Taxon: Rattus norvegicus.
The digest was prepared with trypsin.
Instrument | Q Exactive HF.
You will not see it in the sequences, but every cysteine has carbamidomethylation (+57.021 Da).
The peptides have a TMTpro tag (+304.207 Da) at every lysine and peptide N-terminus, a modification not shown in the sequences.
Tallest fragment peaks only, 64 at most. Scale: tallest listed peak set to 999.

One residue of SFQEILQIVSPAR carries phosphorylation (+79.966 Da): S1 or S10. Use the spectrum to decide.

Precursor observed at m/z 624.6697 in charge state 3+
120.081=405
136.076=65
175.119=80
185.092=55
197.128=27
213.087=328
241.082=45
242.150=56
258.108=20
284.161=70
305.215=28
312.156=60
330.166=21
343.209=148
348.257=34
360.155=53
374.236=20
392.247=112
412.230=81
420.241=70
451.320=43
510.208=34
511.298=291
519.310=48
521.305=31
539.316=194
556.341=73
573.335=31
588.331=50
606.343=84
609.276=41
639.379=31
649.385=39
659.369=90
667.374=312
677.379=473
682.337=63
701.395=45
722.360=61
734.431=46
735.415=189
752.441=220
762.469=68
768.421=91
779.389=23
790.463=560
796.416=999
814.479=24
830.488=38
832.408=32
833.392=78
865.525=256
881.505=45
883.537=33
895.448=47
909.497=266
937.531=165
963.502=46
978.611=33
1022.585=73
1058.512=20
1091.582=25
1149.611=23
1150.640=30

Ion(s) b3 at 667.374, b4 at 796.416 and b5 at 909.497: match for S10, no match for S1. SFQEILQIVS[Phospho]PAR, modified at S10.

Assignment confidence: 99%
Fragment ions:
120.081,immonium F
175.119,y1
242.150,internal LQ
258.108,internal QE
305.215,whole tag
343.209,y3
392.247,b1
412.230,y4-H3PO4
510.208,y4
511.298,y5-H3PO4
521.305,b2-H2O
539.316,b2
609.276,y5
639.379,a3
667.374,b3
722.360,y6
752.441,y7-H3PO4
768.421,a4
779.389,b4-NH3
796.416,b4
832.408,y7-H2O
833.392,y7-NH3
865.525,y8-H3PO4
881.505,a5
909.497,b5
963.502,y8
978.611,y9-H3PO4
1022.585,b6
1150.640,b7